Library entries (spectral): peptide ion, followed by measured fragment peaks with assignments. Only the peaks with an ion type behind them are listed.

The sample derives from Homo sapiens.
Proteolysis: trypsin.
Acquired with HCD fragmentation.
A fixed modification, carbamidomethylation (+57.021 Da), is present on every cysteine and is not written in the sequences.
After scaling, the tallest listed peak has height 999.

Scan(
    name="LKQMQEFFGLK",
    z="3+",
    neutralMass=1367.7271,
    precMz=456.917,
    peaks=[(101.0710,224,"imm(Q)"),(102.0549,138,"imm(E)"),(104.0528,155,"imm(M)"),(120.0806,999,"imm(F)"),(129.1019,872,"y1-H2O"),(130.0859,228,"y1-NH3"),(147.1124,387,"y1"),(205.0965,90,"internal FG"),(242.1854,142,"b2"),(249.1225,43,"internal EF-CO"),(258.1075,40,"internal QE"),(260.1053,58,"internal QM"),(260.1960,117,"y2"),(267.1478,72,"internal FF-CO"),(277.1175,42,"internal EF"),(295.1431,46,"internal FF"),(317.2173,330,"y3"),(352.1642,117,"internal FFG"),(353.2174,53,"b3-NH3"),(370.2436,140,"b3"),(464.2853,345,"y4"),(611.3537,181,"y5"),(628.3276,52,"y10²⁺"),(722.3857,44,"y6-H2O"),(740.3951,126,"y6"),(851.4268,79,"y7-NH3"),(999.4938,44,"y8")]
)
Estimated probability: 99%

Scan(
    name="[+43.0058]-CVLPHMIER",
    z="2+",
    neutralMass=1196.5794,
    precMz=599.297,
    peaks=[(133.0435,98,"imm(C(cam))"),(175.1196,212,"y1"),(176.0493,147,"a1"),(185.1653,39,"internal VL-CO"),(204.0442,687,"b1"),(207.1250,35,"internal PH-CO"),(213.1605,45,"internal VL"),(235.1192,137,"internal PH"),(303.1130,446,"b2"),(343.1769,165,"y5²⁺"),(366.1611,48,"internal PHM"),(391.7033,203,"y6²⁺"),(417.2479,70,"y3"),(548.2877,159,"y4"),(608.2867,41,"internal PHMIE"),(685.3469,119,"y5"),(765.3726,54,"y6-NH3"),(782.3997,999,"y6"),(895.4833,205,"y7"),(994.5526,129,"y8")]
)
Estimated probability: 99%